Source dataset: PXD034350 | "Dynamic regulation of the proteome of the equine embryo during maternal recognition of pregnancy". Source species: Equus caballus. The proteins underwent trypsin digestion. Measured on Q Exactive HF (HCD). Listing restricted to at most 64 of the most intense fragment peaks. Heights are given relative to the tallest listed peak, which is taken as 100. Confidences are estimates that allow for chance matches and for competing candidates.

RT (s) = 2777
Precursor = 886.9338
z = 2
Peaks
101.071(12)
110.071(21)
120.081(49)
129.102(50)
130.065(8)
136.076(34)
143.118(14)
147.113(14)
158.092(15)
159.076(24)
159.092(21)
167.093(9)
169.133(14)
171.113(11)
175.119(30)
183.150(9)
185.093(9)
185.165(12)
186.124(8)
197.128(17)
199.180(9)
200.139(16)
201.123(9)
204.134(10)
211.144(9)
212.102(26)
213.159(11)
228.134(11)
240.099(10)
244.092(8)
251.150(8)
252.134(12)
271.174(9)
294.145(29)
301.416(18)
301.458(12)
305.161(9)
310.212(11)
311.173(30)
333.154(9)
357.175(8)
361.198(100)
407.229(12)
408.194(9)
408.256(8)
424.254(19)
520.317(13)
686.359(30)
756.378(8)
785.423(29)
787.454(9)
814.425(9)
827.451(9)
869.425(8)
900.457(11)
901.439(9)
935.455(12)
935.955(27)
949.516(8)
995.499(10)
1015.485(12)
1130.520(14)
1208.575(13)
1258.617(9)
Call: LGGWTKDDDVPLDWR
How sure: 0.99
PTMs: none
Theoretical neutral mass: 1771.8529 Da
Cleavages seen: 10 of 14
Source protein: 3'-phosphoadenosine 5'-phosphosulfate synthase 2 (PAPSS2, A0A3Q2HJZ9)
Taxon: Equus caballus
Measured neutral mass: 1771.853 Da
Assignments: 175.119: y1 | 361.198: y2 | 686.359: y5 | 785.423: y6 | 900.457: y7 | 1015.485: y8 | 1130.520: y9 | 1258.617: y10 | 171.113: b2 | 228.134: b3 | 158.092: y1-NH3 | 143.118: a2 | 200.139: a3 | 310.212: VPL internal | 159.092: immonium W